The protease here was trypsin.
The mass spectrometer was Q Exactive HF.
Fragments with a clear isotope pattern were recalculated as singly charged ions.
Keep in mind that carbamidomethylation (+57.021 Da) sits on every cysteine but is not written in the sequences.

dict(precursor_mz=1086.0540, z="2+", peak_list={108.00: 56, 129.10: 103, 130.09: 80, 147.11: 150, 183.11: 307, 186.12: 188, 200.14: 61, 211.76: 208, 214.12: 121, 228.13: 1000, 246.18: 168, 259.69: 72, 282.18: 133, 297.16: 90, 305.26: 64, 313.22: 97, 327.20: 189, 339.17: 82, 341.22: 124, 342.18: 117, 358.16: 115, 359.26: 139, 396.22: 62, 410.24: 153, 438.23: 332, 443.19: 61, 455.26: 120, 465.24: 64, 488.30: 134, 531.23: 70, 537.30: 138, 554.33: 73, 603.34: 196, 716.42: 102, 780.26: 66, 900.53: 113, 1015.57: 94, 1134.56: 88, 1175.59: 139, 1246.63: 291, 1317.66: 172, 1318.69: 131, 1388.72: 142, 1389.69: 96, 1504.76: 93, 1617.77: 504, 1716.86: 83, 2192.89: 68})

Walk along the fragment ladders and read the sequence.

Neutral mass 2170.093 Da (precursor m/z 1086.0540, 2+).

y ions, from the C-terminus, starting at water plus a proton (19.018):
y1 147.11: +128.09 = K
y2 246.18: +99.07 = V
y3 359.26: +113.08 = L/I
y4 488.30: +129.04 = E
y5 603.34: +115.04 = D
y6 716.42: +113.08 = L/I
y8 900.53: +184.11 = a mass that would fit A + L/I
y9 1015.57: +115.04 = D
y10 1175.59: +160.02 = C(+57.02)
y11 1246.63: +71.04 = A
y12 1317.66: +71.03 = A
y ion 1617.77: +300.11 = a mass that would fit H + Y, or N + W
y ion 1716.86: +99.09 = V
Mass difference, last y ion to MH+: 454.24 = an unassigned stretch

b series (read from the N-terminus; start 1.007, a proton):
b ion 228.13: +227.12 = a mass that would fit A + R, or L/I + N, or Q + V
b ion 341.22: +113.09 = L/I
b ion 455.26: +114.04 = N
b ion 554.33: +99.07 = V

These singly charged ions give only part of the sequence: [gap 227.12]LNV[gap 300.11]AACD[gap 184.11]LDELVK. L = Leu or Ile.

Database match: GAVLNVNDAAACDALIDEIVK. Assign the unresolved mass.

GAV accounts for the 227.12 gap (calc. 227.127).
NDA accounts for the 300.11 gap (calc. 300.107).
AL accounts for the 184.11 gap (calc. 184.121).
The peptide's calculated mass is 2170.094 Da.

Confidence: confident, 99%
Ion assignments:
129.10: y1-18
130.09: y1-17
147.11: y1
186.12: int(NV-28)
200.14: a3
214.12: int(NV)
228.13: b3
246.18: y2
313.22: a4
327.20: int(VLN)
341.22: b4
358.16: int(IDE)
359.26: y3
438.23: b5-17
443.19: int(NVND)
455.26: b5
488.30: y4
537.30: b6-17
554.33: b6
603.34: y5
716.42: y6
900.53: y8
1015.57: y9
1175.59: y10
1246.63: y11
1317.66: y12
1388.72: y13
1617.77: y15
1716.86: y16